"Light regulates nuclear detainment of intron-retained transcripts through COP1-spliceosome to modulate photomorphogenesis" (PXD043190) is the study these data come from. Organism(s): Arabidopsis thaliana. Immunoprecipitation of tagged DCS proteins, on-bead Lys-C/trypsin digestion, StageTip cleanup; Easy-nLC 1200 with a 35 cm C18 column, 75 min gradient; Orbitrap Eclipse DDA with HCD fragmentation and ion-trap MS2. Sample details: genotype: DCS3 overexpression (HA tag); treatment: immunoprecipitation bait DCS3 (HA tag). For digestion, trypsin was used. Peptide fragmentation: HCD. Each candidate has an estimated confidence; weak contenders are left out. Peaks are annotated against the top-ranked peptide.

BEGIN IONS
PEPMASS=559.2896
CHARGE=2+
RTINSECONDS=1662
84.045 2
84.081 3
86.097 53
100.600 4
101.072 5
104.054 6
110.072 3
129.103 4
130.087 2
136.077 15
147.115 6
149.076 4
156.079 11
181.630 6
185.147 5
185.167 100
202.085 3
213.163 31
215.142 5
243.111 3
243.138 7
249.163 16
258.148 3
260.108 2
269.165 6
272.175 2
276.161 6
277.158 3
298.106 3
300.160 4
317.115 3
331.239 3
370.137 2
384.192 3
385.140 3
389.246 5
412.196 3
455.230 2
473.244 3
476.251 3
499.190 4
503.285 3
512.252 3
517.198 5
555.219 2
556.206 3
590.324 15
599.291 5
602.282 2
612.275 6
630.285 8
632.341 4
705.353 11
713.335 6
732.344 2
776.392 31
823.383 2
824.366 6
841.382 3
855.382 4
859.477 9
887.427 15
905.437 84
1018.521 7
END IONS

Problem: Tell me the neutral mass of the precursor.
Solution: It is 1116.565 Da, since (m/z − 1.00728) × 2 gives that value.

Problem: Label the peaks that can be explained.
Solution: y1 147.115 | y2 276.161 | y3 389.246 | y5 590.324 | y6 705.353 | y7 776.392 | y8 905.437 | y9 1018.521 | b2 213.163 | y1-H2O 129.103 | y1-NH3 130.087 | y2-H2O 258.148 | y8-H2O 887.427 | a2 185.167 | int SN 202.085 | int IE-CO 215.142 | int IE 243.138 | int DSN 317.115 | immonium E-H2O 84.045 | immonium K-NH3 84.081 | immonium L/I 86.097

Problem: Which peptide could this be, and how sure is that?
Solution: VIEADSNIEK
Match confidence: 0.99
Next best: none in contention

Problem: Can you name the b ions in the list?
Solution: b2.

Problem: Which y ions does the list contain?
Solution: y1, y2, y3, y5, y6, y7, y8 and y9.

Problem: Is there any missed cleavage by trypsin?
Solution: No missed sites.